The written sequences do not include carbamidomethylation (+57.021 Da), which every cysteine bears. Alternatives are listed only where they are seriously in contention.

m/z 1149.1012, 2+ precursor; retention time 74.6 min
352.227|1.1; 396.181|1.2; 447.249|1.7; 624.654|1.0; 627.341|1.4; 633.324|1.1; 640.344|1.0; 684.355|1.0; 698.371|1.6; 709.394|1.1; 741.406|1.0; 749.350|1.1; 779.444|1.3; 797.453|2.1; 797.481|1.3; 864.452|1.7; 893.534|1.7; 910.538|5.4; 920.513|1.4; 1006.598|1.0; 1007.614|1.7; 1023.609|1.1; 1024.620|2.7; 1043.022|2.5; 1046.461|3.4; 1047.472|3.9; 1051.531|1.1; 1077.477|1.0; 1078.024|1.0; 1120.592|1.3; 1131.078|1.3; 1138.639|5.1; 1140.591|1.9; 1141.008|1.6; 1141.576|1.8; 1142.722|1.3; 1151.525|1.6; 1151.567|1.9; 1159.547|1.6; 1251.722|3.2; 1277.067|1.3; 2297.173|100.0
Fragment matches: 447.25 y4+; 627.34 b7+; 633.32 y6+; 698.37 b8+; 779.44 b9-H2O+; 797.45 b9+; 910.54 b10+; 1006.60 b11-NH3+; 1023.61 b11+; 1043.02 y21++; 1046.46 y10+; 1047.47 y10+ iso1; 1138.64 b12+; 1140.59 p-NH3++; 1159.55 y11+; 1251.72 b13+; 2297.17 p+
Best match: LVGQGATAVLLDLPNSDGETQAK [0.90]
Mods: none; Precursor mass error: -1.4 ppm; Share of listed intensity explained: 80%; Bonds covered: 10 of 22; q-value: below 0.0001; From protein: 3-hydroxyacyl-CoA dehydrogenase type-2 (HSD17B10, O02691); Protein positions: 30-52; Precursor neutral mass: 2296.188 Da

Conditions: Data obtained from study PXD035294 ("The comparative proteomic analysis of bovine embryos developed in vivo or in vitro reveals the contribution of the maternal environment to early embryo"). The origin of the sample is Bos taurus. The enzyme used for digestion was trypsin. The mass spectrometer used for acquisition was timsTOF.